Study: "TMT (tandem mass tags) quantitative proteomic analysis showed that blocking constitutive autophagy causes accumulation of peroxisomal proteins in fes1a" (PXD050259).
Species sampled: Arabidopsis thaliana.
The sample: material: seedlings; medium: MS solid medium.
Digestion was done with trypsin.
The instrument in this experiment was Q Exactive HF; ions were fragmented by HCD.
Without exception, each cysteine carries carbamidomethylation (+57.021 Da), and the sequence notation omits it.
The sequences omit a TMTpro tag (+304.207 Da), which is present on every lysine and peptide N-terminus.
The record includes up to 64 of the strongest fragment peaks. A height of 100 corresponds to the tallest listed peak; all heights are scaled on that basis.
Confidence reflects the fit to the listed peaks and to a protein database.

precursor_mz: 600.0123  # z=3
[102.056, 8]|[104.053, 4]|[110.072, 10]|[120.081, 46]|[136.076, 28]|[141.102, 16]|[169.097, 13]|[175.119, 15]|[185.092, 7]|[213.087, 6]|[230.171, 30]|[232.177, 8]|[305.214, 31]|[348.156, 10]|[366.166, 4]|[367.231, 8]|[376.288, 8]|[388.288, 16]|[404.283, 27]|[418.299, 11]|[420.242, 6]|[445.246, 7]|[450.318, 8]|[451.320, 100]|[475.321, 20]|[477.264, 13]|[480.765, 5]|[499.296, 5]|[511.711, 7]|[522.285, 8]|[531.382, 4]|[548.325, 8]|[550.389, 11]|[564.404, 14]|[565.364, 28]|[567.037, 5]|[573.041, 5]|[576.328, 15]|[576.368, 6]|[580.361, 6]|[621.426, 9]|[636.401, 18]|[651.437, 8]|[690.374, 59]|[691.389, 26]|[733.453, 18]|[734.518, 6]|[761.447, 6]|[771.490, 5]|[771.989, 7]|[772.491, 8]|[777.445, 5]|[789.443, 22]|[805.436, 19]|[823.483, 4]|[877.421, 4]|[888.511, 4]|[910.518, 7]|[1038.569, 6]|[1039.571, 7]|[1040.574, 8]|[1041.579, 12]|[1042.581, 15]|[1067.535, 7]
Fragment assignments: [(305.214, "intact tag"), (420.242, "b1"), (451.320, "y1"), (477.264, "b2"), (564.404, "y2"), (576.328, "b3"), (651.437, "y3"), (690.374, "b4"), (761.447, "a5"), (789.443, "b5"), (823.483, "y5"), (888.511, "b6"), (910.518, "y6")]
Best hit: DGVNVVSGDSIK (almost certain)
PTMs: only the fixed ones
Molecular formula: C65[13C]14H134N16[15N]4O26
Cleavages seen: 10 of 11
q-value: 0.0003
Observed mass: 1797.015 Da